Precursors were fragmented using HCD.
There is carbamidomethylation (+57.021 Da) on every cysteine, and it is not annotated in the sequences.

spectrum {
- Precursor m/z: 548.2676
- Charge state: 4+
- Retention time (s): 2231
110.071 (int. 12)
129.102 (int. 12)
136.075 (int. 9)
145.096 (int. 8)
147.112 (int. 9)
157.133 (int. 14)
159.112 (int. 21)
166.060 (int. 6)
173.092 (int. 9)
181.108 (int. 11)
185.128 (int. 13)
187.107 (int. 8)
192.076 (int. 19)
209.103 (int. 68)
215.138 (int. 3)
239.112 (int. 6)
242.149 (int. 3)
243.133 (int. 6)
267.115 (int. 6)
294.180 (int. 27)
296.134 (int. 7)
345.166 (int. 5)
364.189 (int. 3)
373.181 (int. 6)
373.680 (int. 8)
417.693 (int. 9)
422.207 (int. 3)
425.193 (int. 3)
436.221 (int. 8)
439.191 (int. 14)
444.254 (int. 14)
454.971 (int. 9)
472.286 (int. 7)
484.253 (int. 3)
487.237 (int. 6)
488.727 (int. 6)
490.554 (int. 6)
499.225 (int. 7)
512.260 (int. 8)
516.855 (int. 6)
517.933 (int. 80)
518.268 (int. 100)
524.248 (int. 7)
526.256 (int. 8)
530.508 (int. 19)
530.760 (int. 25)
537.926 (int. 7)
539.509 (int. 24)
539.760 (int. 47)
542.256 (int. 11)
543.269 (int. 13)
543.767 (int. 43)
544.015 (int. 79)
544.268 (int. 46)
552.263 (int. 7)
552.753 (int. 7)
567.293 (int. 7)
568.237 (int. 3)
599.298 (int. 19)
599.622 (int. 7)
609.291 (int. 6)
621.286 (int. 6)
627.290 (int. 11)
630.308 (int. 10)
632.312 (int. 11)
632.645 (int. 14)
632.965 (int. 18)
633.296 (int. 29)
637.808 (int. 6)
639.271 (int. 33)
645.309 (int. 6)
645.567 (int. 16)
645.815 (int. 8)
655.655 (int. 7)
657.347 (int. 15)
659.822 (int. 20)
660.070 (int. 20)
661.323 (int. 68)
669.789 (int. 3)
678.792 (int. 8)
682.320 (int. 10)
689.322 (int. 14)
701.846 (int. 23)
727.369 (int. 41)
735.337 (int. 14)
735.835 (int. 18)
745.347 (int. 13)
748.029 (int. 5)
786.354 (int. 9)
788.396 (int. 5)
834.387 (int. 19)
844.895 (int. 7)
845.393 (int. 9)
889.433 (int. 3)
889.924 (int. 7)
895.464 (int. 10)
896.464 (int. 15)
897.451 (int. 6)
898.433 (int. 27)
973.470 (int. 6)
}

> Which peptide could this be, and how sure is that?
- AHSVEDTHVQIGQVHEEFK (confident, 99%)

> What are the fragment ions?
immonium H 110.071, y1-H2O+ 129.102, y1+ 147.112, internal-SV-CO 159.112, a2+ 181.108, internal-SV 187.107, b2+ 209.103, internal-TH 239.112, internal-QI 242.149, y2+ 294.180, b3+ 296.134, y5++ 345.166, b8++ 439.191, y12+++ 484.253, y8++ 487.237, b9++ 488.727, y13+++ 517.933, y13+++ iso1 518.268, b5+ 524.248, y18++++ 530.508, y18++++ iso1 530.760, prec-H2O++++ 543.767, prec-NH3++++ 544.015, prec-NH3++++ iso1 544.268, y4+ 552.263, b10++ 552.753, b11++ 609.291, y16+++ 632.312, y16+++ iso1 632.645, b17+++ 632.965, b17+++ iso1 633.296, b12++ 637.808, b6+ 639.271, y11++ 657.347, y17+++ 661.323, y5+ 689.322, b13++ 701.846, y6+ 788.396, y15-H2O++ 889.433, y15-NH3++ 889.924, y15++ 898.433, y8+ 973.470